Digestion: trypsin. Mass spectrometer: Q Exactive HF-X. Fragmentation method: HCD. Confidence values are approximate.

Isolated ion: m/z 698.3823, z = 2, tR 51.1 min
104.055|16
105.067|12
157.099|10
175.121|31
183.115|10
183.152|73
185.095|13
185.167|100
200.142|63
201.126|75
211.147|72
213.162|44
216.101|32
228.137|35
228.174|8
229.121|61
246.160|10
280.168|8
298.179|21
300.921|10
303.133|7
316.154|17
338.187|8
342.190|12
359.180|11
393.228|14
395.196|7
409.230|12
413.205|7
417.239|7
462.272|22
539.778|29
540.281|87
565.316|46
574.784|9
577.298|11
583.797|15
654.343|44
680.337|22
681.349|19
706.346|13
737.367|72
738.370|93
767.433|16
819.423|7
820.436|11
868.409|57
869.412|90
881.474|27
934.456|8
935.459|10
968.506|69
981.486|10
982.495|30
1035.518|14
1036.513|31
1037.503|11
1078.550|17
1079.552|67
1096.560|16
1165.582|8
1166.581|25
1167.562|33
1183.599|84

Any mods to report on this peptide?
No reportable modification.

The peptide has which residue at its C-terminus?
Arginine, R.

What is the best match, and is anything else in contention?
LVSQSNINFFAR
Reliability: 0.99

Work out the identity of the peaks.
175.121 [y1]; 185.167 [a2]; 213.162 [b2]; 246.160 [y2]; 303.133 [internal-SQS]; 393.228 [y3]; 539.778 [y9-H2O^2+]; 654.343 [y5]; 767.433 [y6]; 881.474 [y7]; 968.506 [y8]; 1078.550 [y9-H2O]; 1096.560 [y9]; 1165.582 [y10-H2O]; 1166.581 [y10-NH3]; 1183.599 [y10]

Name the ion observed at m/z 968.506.
The identity of the m/z 968.506 peak is y8: the last 8 residues (SNINFFAR), charge 1+.

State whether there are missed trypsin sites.
No missed sites.

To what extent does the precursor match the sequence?
The calculated value is m/z 698.3726, and the resulting error is +13.9 ppm.